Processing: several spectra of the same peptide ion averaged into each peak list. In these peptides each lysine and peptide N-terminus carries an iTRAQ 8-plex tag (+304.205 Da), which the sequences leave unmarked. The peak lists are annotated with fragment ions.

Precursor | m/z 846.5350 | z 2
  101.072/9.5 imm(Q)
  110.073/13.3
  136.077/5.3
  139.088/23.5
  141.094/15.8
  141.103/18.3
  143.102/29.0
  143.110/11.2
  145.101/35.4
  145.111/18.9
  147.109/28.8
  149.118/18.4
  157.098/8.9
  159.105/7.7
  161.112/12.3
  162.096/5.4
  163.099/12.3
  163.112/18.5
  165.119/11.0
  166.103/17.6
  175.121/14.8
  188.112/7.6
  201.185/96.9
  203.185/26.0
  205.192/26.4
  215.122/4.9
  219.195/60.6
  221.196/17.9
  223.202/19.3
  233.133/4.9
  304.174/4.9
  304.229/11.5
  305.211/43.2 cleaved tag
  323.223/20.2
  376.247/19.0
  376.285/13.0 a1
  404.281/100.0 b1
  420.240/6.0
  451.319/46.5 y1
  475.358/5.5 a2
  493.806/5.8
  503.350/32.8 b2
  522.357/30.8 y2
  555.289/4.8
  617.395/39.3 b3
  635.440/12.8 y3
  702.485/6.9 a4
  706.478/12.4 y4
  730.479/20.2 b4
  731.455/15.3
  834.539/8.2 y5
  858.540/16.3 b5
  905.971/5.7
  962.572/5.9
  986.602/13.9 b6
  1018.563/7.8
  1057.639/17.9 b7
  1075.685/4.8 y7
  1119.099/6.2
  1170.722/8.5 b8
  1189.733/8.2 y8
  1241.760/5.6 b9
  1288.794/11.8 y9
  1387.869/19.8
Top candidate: VVNLQQAIAK (prob. 99%)
Elemental formula: C62[13C]14H134N20[15N]2O20; Theoretical neutral mass: 1691.0555 Da; Cleavages seen: 9 of 9

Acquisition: Material from Escherichia coli was analysed. Fragmentation used: HCD.